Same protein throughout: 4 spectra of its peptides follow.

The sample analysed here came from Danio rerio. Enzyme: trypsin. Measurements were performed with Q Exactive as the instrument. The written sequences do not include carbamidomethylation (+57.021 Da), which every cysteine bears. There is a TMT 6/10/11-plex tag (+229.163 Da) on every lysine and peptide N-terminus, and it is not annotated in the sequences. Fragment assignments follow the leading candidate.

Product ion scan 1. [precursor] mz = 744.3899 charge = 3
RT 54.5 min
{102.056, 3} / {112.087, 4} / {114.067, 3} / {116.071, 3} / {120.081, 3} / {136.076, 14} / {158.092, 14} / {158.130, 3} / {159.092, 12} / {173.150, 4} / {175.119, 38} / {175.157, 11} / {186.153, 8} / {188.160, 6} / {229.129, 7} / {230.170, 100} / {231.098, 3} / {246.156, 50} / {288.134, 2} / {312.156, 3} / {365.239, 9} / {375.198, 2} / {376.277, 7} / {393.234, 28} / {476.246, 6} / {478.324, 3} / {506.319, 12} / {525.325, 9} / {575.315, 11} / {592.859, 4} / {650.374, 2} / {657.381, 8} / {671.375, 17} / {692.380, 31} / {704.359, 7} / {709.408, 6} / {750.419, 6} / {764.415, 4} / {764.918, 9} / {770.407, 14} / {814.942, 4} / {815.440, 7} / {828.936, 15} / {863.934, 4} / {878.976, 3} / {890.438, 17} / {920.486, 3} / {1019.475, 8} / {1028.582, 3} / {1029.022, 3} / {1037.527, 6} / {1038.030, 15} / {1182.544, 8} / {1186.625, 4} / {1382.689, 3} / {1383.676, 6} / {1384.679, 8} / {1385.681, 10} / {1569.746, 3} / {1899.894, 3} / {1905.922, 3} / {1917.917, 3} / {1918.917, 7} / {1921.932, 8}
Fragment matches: 175.119: y1, 246.156: y2, 375.198: y3, 476.246: y4, 575.315: y5, 704.359: y6, 890.438: y7, 1019.475: y8, 1182.544: y9, 770.407: y10(2+), 393.234: b1, 506.319: b2, 692.380: b4, 525.325: b5(2+), 671.375: b7(2+), 764.415: b8(2+), 828.936: b9(2+), 158.092: y1-NH3, 229.129: y2-NH3, 920.486: b11-NH3(2+), 365.239: a1, 478.324: a2, 231.098: int. TE, 650.374: int. KYE, 102.056: imm. E, 112.087: imm. R-NH3, 136.076: imm. Y, 159.092: imm. W, 230.170: whole tag
Likeliest peptide: YLADKYEWEVTEAR
Probability correct: 0.99
Other contenders: none found

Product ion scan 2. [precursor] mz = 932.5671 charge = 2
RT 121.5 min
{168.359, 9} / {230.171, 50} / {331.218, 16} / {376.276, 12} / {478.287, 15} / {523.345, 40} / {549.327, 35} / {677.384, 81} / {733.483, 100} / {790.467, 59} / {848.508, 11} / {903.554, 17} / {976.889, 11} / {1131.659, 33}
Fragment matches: 376.276: y1, 523.345: y2, 733.483: y4, 848.508: y5, 331.218: b1, 478.287: b2, 549.327: b3, 677.384: b4, 790.467: b5, 903.554: b6, 1131.659: b8, 230.171: whole tag
Likeliest peptide: TFAQLILDPIFK
Probability correct: 0.99
Other contenders: none found

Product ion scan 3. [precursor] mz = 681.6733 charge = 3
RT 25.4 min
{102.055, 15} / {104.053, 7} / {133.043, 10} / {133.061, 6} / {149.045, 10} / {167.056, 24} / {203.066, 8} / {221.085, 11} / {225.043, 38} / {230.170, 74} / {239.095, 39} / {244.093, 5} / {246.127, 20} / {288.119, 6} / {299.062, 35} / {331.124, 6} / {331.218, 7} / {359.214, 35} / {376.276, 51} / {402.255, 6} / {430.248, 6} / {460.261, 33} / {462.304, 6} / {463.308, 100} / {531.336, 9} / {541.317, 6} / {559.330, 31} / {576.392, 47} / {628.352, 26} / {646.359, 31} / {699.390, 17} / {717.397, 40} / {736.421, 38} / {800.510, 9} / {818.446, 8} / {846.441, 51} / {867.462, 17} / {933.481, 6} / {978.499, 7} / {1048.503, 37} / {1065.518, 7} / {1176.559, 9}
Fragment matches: 376.276: y1, 463.308: y2, 576.392: y3, 736.421: y4, 867.462: y5, 359.214: b1, 460.261: b2, 559.330: b3, 646.359: b4, 717.397: b5, 846.441: b6, 933.481: b7, 1048.503: b8, 1176.559: b9, 978.499: y6-NH3, 541.317: b3-H2O, 628.352: b4-H2O, 699.390: b5-H2O, 331.218: a1, 531.336: a3, 818.446: a6, 203.066: int. SD, 244.093: int. DQ, 288.119: int. SAE, 331.124: int. SDQ, 102.055: imm. E, 104.053: imm. M, 133.043: imm. C(cam), 230.170: whole tag
Likeliest peptide: ETVSAESDQMCLSK
Probability correct: 0.99
Other contenders: none found

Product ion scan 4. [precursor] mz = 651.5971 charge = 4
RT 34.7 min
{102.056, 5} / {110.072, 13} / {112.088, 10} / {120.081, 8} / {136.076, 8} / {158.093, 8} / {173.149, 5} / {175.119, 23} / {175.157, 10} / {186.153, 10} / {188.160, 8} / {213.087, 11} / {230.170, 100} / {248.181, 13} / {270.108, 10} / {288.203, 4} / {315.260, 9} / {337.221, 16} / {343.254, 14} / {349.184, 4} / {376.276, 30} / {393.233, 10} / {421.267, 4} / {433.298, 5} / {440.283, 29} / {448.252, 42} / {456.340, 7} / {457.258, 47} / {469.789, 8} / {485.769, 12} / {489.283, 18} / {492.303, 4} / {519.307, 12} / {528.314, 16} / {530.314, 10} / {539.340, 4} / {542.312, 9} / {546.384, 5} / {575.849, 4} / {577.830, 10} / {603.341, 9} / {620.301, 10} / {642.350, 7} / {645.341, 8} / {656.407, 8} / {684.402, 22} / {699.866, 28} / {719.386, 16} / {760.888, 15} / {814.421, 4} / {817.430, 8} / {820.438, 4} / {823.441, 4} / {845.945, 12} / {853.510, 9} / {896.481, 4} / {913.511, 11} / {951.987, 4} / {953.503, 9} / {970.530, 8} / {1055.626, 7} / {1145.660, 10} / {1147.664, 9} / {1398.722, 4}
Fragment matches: 175.119: y1, 349.184: y3, 448.252: y4, 620.301: y6, 489.283: y7(2+), 603.341: y9(2+), 760.888: y12(2+), 817.430: y13(2+), 845.945: y14(2+), 951.987: y16(2+), 913.511: b6, 457.258: b6(2+), 970.530: b7, 485.769: b7(2+), 542.312: b8(2+), 577.830: b9(2+), 642.350: b10(2+), 1398.722: b11, 699.866: b11(2+), 719.386: b16(3+), 158.093: y1-NH3, 440.283: b2-NH3, 684.402: b4-NH3, 896.481: b6-NH3, 953.503: b7-NH3, 213.087: int. PD, 270.108: int. PDG, 530.314: int. DKG, 645.341: int. DKGD, 102.056: imm. E, 112.088: imm. R-NH3, 120.081: imm. F, 230.170: whole tag
Likeliest peptide: ARPFPDGLAEDIDKGDVSSR
Probability correct: 0.99
Other contenders: none found

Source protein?
Elongation factor 2b (eef2b, Q6P3J5).

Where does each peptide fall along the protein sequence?
TFAQLILDPIFK (288-299), ETVSAESDQMCLSK (581-594), ARPFPDGLAEDIDKGDVSSR (606-625), YLADKYEWEVTEAR (634-647).

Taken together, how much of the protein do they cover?
Together they cover 60 out of 858 residues (7%).